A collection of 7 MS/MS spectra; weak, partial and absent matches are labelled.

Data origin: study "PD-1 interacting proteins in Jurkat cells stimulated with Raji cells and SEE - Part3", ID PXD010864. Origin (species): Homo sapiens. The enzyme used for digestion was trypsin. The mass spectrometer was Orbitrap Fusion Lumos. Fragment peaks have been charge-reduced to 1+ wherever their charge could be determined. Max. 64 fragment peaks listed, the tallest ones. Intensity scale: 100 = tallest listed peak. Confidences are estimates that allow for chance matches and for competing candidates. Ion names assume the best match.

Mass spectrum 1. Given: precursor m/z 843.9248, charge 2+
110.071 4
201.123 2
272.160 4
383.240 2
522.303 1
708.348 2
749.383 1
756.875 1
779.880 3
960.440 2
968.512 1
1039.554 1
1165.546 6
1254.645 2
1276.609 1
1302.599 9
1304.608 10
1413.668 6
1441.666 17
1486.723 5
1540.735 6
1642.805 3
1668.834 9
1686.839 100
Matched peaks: 383.24 (y3 +HVK), 1165.55 (y11), 1302.60 (y12 +H), 708.35 (y13++ +I), 1486.72 (y14 +A), 201.12 (b2 +TV), 272.16 (b3 +A), 522.30 (b5 +IH), 960.44 (b9), 1304.61 (b13), 1441.67 (b14 +H), 1540.74 (b15 +V), 1276.61 (a13), 1413.67 (a14), 1686.84 (p), 110.07 (imm(H))
Matches:
* TVAIHSDVDASSVHVK and a sodium ion in place of a proton (+21.982 Da), position not fixed by the fragments: 0.90
Species: Homo sapiens | Neutral mass: 1685.835 Da

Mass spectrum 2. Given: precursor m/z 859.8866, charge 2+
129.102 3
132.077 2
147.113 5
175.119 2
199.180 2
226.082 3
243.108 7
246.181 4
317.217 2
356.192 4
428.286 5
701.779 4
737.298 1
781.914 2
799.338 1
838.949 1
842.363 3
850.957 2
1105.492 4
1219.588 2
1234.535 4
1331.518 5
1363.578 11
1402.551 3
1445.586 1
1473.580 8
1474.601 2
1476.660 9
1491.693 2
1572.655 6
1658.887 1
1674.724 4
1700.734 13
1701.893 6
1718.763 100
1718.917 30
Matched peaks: 147.11 (y1 +K), 246.18 (y2 +V), 317.22 (y3 +A), 1105.49 (y10), 1234.54 (y11 +E), 1363.58 (y12 +E), 1476.66 (y13 +L), 243.11 (b2 +NQ), 356.19 (b3 +L), 1331.52 (b11), 1402.55 (b12 +A), 1473.58 (b13 +A), 1572.66 (b14 +V), 129.10 (y1-H2O), 226.08 (b2-NH3), 1445.59 (a13), 1718.76 (p)
Matches:
* NQLEESEFTC(+57.02)AAAVK with a sodium ion in place of a proton (+21.982 Da); the site is not settled: 0.90
Species: Homo sapiens | Neutral mass: 1717.759 Da

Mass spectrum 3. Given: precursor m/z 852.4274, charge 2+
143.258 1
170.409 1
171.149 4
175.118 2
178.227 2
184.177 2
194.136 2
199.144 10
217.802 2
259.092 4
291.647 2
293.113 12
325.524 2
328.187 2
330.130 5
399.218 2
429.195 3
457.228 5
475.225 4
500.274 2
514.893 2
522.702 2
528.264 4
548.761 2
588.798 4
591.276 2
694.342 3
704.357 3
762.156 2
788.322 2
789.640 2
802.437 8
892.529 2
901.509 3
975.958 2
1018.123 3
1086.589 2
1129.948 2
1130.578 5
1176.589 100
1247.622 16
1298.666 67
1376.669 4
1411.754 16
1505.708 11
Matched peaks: 175.12 (y1 +R), 591.28 (y5), 704.36 (y6 +L), 1176.59 (y10), 588.80 (y10++), 1247.62 (y11 +A), 1376.67 (y12 +E), 1505.71 (y13 +E), 199.14 (b2 +VV), 328.19 (b3 +E), 457.23 (b4 +E), 528.26 (b5 +A), 171.15 (a2), 500.27 (a5), 259.09 (internal EE), 330.13 (internal EEA), 429.20 (internal VEEA)
Matches:
* VVEEAPS(+27.99)IFLDAETR: 0.70
* something unlisted: 0.30
Neutral mass: 1702.840 Da

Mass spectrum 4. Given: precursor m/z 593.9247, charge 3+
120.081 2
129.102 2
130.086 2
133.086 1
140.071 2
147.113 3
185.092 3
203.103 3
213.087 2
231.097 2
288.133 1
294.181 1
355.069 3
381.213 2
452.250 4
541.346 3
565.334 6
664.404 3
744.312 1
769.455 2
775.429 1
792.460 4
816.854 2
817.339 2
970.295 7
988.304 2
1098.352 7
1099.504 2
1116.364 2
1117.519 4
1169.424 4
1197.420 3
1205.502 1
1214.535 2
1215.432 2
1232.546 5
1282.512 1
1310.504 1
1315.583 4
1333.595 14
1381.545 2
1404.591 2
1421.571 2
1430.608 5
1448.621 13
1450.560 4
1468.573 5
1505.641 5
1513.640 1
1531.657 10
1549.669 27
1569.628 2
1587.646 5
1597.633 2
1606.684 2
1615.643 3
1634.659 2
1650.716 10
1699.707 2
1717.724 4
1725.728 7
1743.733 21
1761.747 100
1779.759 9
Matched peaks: 147.11 (y1 +K), 294.18 (y2 +F), 381.21 (y3 +S), 452.25 (y4 +A), 565.33 (y5 +I), 664.40 (y6 +V), 792.46 (y7 +Q), 1232.55 (y11), 1333.60 (y12 +T), 1448.62 (y13 +D), 1549.67 (y14 +T), 1650.72 (y15 +T), 231.10 (b2 +ET), 988.30 (b9), 1116.36 (b10 +Q), 1215.43 (b11 +V), 129.10 (y1-H2O), 130.09 (y1-NH3), 775.43 (y7-NH3), 1214.54 (y11-H2O), 1315.58 (y12-H2O), 1430.61 (y13-H2O), 1531.66 (y14-H2O), 816.85 (y15-H2O++), 213.09 (b2-H2O), 970.30 (b9-H2O), 1098.35 (b10-H2O), 1197.42 (b11-H2O), 1310.50 (b12-H2O), 1381.55 (b13-H2O), 1468.57 (b14-H2O), 1615.64 (b15-H2O), 203.10 (a2), 1779.76 (p), 120.08 (imm(F))
Matches:
* ETTDTDTADQVIASFK plus a calcium ion in place of two protons (+37.947 Da), site not determined: 0.90
Species: Homo sapiens | Neutral mass: 1778.752 Da

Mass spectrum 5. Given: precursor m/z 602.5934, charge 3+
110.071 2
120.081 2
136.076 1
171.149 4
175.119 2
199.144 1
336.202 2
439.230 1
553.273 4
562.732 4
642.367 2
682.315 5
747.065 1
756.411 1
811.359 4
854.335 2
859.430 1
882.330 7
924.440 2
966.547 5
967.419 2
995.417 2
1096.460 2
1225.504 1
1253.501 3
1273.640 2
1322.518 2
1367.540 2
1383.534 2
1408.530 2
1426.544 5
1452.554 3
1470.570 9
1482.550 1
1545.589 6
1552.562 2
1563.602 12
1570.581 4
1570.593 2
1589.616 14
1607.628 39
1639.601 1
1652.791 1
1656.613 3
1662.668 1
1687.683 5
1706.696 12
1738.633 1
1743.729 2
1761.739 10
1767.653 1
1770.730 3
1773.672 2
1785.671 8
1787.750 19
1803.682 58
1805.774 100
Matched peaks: 175.12 (y1 +R), 439.23 (y3 +YT), 553.27 (y4 +N), 682.32 (y5 +E), 811.36 (y6 +E), 924.44 (y7 +L), 1383.53 (y10 +YEE(+37.95)), 1470.57 (y11 +S), 1607.63 (y12 +H), 1706.70 (y13 +V), 199.14 (b2 +VV), 336.20 (b3 +H), 882.33 (b7), 995.42 (b8 +L), 562.73 (b9++ +E), 1253.50 (b10 +E), 1367.54 (b11 +N), 1452.55 (y11-H2O), 1589.62 (y12-H2O), 171.15 (a2), 854.34 (a7), 967.42 (a8), 1225.50 (a10), 1805.77 (p), 110.07 (imm(H)), 136.08 (imm(Y))
Matches:
* VVHSYEELEENYTR plus a calcium ion in place of two protons (+37.947 Da), site not determined: 0.90
Species: Homo sapiens | Neutral mass: 1804.758 Da

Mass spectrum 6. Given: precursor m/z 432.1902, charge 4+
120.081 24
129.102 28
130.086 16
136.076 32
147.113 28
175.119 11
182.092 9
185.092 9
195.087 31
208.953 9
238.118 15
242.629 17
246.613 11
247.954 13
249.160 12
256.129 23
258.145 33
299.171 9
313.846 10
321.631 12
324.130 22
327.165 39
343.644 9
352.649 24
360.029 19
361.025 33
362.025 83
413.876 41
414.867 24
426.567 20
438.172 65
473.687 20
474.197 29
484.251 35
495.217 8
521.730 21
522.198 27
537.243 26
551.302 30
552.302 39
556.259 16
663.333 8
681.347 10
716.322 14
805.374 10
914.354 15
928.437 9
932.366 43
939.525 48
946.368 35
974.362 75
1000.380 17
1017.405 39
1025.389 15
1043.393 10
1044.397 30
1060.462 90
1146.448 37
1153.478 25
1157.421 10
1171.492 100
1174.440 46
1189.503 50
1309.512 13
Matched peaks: no ion series assigned
Matches: none found
Neutral mass: 1724.732 Da

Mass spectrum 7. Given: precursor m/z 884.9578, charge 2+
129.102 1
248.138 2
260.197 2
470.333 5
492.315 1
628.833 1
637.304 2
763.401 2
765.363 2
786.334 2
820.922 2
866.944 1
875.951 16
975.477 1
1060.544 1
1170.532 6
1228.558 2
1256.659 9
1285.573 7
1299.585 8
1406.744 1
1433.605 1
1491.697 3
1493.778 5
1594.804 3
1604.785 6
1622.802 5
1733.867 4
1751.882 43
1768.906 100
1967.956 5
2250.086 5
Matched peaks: 260.20 (y2 +IK), 470.33 (y4 +PI), 1406.74 (y13), 1493.78 (y14 +S), 820.92 (y15++ +F), 1170.53 (b11), 1299.59 (b12 +E), 1622.80 (b15 +PII), 129.10 (y1-H2O), 1491.70 (b14-H2O), 1604.79 (b15-H2O), 248.14 (a2), 1594.80 (a15), 875.95 (p-H2O++), 1768.91 (p)
Matches:
* QFSSADEAALKEPIIK + a sodium ion in place of a proton (+21.982 Da) (site open): 0.40
* something unlisted: 0.60
Neutral mass: 1767.901 Da